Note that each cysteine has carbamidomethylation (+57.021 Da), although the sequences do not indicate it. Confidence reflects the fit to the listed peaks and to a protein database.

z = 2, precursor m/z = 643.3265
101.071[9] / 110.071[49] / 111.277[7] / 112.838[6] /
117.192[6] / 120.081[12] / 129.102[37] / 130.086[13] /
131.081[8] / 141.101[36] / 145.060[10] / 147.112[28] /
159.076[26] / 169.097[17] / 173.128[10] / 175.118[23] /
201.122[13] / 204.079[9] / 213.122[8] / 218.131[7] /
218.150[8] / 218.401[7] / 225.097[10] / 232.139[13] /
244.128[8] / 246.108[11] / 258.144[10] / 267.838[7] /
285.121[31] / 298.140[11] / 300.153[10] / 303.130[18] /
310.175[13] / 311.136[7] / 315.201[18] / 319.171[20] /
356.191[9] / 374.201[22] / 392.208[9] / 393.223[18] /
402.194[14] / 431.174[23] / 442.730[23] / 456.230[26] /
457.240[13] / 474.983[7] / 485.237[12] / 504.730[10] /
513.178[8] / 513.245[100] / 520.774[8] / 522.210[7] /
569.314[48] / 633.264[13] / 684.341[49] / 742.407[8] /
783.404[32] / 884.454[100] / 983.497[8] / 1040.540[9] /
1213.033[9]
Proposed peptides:
* TGSGVTVDLHSGR - 99%
Theoretical neutral mass: 1284.6422 Da | Precursor error: -2.9 ppm | Bond coverage: 11 of 12 | Protein's organism: Salmo salar | Observed mass: 1284.638 Da | Order not fixed by the main ion series: T1-G2
Identified fragments: 110.071 is Imm-H, 131.081 is a2, 145.060 is int GS, 159.076 is b2, 173.128 is int VT-CO, 175.118 is y1, 201.122 is int VT, 225.097 is int HS, 232.139 is y2, 244.128 is int SGV, 246.108 is b3, 258.144 is int GVT, 285.121 is b4-H2O, 303.130 is b4, 319.171 is y3, 374.201 is a5, 392.208 is y7++, 402.194 is b5, 442.730 is y8++, 456.230 is y4, 485.237 is b6-H2O, 520.774 is y10++, 569.314 is y5, 684.341 is y6, 783.404 is y7, 884.454 is y8, 1040.540 is y10

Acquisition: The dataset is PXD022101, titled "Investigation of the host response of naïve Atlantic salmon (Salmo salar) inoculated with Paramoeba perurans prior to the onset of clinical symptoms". Source organism: Salmo salar. Proteolytic enzyme: trypsin. Instrument = Q Exactive; fragmentation = HCD.